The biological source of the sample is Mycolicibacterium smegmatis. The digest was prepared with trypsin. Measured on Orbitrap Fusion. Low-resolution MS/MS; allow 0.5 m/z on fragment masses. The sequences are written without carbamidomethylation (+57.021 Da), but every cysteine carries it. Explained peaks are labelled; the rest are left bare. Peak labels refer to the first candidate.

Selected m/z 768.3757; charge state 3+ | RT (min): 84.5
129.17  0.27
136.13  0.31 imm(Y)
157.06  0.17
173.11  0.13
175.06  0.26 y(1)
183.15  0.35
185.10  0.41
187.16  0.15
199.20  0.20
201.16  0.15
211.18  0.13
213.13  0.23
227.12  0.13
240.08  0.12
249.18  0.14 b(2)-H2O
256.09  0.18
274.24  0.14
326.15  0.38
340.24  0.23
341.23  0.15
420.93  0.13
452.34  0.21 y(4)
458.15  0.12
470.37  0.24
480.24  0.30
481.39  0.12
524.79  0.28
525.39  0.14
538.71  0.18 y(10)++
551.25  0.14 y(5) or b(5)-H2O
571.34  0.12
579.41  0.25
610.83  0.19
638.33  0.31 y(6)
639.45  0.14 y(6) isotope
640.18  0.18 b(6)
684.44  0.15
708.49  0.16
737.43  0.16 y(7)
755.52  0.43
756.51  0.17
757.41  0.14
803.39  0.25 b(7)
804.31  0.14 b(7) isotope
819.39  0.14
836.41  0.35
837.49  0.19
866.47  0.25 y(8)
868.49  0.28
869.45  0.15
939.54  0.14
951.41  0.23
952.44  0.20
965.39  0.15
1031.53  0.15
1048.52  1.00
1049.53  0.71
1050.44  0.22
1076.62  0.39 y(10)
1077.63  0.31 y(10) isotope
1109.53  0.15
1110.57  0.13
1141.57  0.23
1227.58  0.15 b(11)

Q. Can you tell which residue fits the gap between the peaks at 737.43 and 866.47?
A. The gap is 129.04, which matches glutamate (E), residue mass 129.04.

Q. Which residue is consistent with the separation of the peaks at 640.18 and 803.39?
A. The spacing of 163.21 matches tyrosine (Y), whose residue mass is 163.06.

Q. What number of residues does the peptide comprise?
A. The peptide has 21 residues.

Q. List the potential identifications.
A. EHMGNAYPLDVPLEVSVGYGR
Estimated probability: 0.99

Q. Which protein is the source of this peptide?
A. DNA polymerase I (polA, I7G3P9), residues 881 to 901.

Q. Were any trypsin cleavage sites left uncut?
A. It has none.

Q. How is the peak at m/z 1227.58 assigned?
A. The ion at m/z 1227.58 is b(11), corresponding to the first 11 residues (EHMGNAYPLDV), charge 1+.

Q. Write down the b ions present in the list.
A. b6, b7 and b11.